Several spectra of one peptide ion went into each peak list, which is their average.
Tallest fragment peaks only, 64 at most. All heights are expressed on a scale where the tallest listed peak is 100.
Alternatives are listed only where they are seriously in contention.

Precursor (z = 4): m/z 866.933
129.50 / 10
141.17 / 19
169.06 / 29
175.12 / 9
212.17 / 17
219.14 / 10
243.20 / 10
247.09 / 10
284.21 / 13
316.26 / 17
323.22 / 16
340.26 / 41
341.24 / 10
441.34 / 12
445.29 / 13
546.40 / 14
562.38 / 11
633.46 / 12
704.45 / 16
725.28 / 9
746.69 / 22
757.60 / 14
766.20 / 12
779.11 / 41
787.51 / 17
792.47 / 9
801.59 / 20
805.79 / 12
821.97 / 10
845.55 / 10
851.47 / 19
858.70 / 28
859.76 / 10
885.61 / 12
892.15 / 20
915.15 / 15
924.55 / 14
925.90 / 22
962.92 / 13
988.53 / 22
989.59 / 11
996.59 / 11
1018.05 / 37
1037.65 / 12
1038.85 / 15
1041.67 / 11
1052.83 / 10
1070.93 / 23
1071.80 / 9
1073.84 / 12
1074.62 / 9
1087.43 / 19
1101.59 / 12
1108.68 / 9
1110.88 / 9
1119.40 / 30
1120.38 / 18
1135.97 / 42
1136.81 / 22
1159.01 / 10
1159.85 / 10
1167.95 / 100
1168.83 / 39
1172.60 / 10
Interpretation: MDPAFETPNKPPPTLLNAATWALHM[Oxidation]AGSSNLR
Estimated probability: 99%
Modifications: oxidation on M25
Elemental formula: C153H238N42O46S2
Calculated monoisotopic mass: 3463.7017 Da
Matched intensity: 44%
Assignments: y1 175.12, y6 633.46, y7 704.45, y8 851.47, y9 988.53, y10 1101.59, y11 1172.60, y14^2 766.20, y15^2 801.59, y16^2 858.70, y17^2 915.15, y20^2 1070.93, y21^2 1119.40, y21^3 746.69, y22^2 1167.95, y22^3 779.11, y25^3 892.15, y30^3 1073.84, b2 247.09, b5 562.38, b7 792.47, a2 219.14, a3 316.26, y9 isotope 989.59

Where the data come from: Taxonomy: Zea mays. Fragmented using HCD. Fragment masses are of low resolution, good to about 0.5 m/z.